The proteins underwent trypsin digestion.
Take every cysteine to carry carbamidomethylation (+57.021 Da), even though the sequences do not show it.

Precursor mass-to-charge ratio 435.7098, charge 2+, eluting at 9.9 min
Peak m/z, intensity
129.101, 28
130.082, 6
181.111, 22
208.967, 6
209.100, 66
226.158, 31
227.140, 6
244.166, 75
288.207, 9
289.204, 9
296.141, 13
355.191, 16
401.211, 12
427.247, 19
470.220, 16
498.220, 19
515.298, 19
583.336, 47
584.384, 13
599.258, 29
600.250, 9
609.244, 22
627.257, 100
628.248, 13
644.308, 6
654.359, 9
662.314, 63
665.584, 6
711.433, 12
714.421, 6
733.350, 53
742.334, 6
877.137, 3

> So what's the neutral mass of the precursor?
869.405 Da, obtained as 2 × (m/z − 1.00728).

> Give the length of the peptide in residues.
8 residues.

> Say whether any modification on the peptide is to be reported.
None.

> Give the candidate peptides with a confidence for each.
HASMAEPK (0.99)

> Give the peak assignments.
b6	627.26
y2	244.17
b2	209.10
y6	662.31
y7	733.35
y2-H2O	226.16
a6	599.26
y1-H2O	129.10
b6-H2O	609.24
a2	181.11
b5	498.22
a5	470.22
y3-H2O	355.19
b3	296.14
y1-NH3	130.08
y2-NH3	227.14
y6-H2O	644.31

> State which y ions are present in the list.
y2, y6 and y7.

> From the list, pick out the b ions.
b2, b3, b5 and b6.

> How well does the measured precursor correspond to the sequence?
The theoretical m/z is 435.7105, which gives an error of -1.7 ppm.